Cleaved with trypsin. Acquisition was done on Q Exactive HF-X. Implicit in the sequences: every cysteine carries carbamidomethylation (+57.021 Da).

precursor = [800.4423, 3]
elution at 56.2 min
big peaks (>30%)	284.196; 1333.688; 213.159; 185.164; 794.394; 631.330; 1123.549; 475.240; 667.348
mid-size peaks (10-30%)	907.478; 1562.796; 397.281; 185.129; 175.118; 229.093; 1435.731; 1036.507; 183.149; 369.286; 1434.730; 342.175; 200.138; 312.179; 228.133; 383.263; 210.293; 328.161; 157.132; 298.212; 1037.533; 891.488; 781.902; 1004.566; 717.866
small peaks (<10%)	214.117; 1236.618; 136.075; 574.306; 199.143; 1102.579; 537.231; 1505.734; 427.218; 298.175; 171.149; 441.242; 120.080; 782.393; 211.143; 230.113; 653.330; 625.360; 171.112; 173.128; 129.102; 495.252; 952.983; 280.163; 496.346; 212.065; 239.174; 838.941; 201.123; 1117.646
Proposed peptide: VIALVNNLGATPLSELYGVYHR, very high
Chemical formula: C110H175N29O31; Theoretical neutral mass: 2398.3009 Da; Error: +1.7 ppm; Explained intensity: 86%; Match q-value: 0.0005; Precursor neutral mass: 2398.305 Da
Ion assignments: 284.196 b3 | 1333.688 y11 | 213.159 b2 | 185.164 a2 | 794.394 y6 | 631.330 y5 | 1123.549 y9 | 475.240 y3 | 667.348 y11^2 | 907.478 y7 | 1562.796 y14 | 397.281 b4 | 185.129 int. IA | 175.118 y1 | 229.093 int. NN | 1435.731 y12+i | 1036.507 y8 | 183.149 int. PL-28 | 369.286 a4 | 1434.730 y12 | 342.175 int. NNL | 200.138 int. NL-28 | 312.179 y2 | 228.133 int. NL | 328.161 int. VNN | 157.132 int. IA-28 | 298.212 int. IAL | 781.902 y14^2 | 717.866 y12^2 | 214.117 int. VN | 1236.618 y10 | 136.075 imm. Y | 574.306 y4 | 427.218 int. PLSE | 298.175 int. PLS | 441.242 int. LVNN | 211.143 int. PL | 230.113 int. GAT | 171.112 int. LG | 173.128 int. LS-28 | 280.163 int. PLS-18 | 496.346 b5 | 201.123 int. LS